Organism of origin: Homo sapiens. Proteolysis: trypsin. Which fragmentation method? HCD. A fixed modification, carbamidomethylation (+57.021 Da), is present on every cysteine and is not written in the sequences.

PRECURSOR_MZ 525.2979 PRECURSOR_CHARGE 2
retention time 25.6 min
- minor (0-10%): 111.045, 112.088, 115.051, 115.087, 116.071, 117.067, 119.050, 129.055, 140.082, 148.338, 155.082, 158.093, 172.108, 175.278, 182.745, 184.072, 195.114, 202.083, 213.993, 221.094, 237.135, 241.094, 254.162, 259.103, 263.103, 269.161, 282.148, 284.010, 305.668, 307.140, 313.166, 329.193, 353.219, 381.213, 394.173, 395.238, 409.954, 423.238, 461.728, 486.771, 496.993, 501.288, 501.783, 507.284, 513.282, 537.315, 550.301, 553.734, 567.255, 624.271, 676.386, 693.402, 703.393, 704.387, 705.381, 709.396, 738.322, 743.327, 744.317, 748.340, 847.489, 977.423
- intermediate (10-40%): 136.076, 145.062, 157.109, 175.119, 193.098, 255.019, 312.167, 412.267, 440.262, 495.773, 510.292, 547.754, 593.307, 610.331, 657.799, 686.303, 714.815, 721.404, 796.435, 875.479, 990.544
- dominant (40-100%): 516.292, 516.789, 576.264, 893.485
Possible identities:
  RPSVPPSPGR, probability 0.99
PTMs: none; Formula: C45H76N16O13; Calculated mass: 1048.5778 Da; Error: +3.3 ppm; Share of listed intensity explained: 55%; Bond coverage: 7 of 9; Organism: Homo sapiens; Precursor neutral mass: 1048.581 Da
Ions assigned: 175.12 y1; 329.19 y3; 513.28 y5; 610.33 y6; 305.67 y6++; 709.40 y7; 796.44 y8; 893.49 y9; 254.16 b2; 440.26 b4; 537.32 b5; 269.16 b5++; 721.40 b7; 875.48 b9; 157.11 y1-H2O; 158.09 y1-NH3; 312.17 y3-NH3; 593.31 y6-NH3; 237.14 b2-NH3; 423.24 b4-NH3; 703.39 b7-H2O; 412.27 a4; 693.40 a7; 516.29 precursor-H2O++; 516.79 precursor-NH3++; 155.08 int. PG; 195.11 int. PP; 381.21 int. PSVP; 112.09 immonium R-NH3